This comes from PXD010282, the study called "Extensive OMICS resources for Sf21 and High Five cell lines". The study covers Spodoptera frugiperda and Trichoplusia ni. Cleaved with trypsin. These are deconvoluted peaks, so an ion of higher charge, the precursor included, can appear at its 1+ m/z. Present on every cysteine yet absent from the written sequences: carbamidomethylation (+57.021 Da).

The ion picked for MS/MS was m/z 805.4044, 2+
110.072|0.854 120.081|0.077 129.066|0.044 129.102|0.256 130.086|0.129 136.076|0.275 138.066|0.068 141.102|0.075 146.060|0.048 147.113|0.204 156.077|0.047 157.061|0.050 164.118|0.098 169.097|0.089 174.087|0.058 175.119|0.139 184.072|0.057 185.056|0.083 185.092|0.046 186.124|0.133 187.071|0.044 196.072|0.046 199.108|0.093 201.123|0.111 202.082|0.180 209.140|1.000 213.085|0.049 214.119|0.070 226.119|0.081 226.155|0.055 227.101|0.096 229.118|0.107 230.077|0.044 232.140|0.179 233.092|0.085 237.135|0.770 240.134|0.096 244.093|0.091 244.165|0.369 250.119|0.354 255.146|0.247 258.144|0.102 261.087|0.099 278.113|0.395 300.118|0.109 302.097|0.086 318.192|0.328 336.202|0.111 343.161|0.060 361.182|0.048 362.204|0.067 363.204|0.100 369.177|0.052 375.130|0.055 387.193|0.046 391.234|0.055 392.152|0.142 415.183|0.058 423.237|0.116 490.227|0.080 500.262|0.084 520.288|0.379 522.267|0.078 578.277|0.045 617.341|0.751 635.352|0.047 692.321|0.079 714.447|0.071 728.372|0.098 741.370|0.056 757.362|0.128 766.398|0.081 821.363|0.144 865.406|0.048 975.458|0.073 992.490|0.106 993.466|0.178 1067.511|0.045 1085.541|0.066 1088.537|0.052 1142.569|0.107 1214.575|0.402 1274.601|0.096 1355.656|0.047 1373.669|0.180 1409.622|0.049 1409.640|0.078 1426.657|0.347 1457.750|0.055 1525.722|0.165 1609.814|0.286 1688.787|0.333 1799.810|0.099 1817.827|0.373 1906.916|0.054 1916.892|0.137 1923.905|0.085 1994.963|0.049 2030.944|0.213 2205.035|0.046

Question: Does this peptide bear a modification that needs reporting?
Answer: The answer is no.

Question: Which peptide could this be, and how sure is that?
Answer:
1. HVVGEIDDQPPPAHV	99%

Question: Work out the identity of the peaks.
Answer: 110.072 [H immonium] | 209.140 [a2] | 237.135 [b2] | 255.146 [y2] | 318.192 [b3-H2O] | 336.202 [b3] | 363.204 [internal-PPPA] | 415.183 [internal-GEID] | 423.237 [y4] | 500.262 [internal-PPPAH] | 520.288 [y5] | 522.267 [b5] | 617.341 [y6] | 635.352 [b6] | 728.372 [y7-NH3] | 865.406 [b8] | 975.458 [y9] | 993.466 [b9] | 1088.537 [y10] | 1274.601 [y12] | 1355.656 [b13] | 1373.669 [y13]

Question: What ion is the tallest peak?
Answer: The signal at m/z 209.140 corresponds to a2, namely the first 2 residues (HV), charge 1+, minus CO.

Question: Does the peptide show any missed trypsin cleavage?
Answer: Count: 0.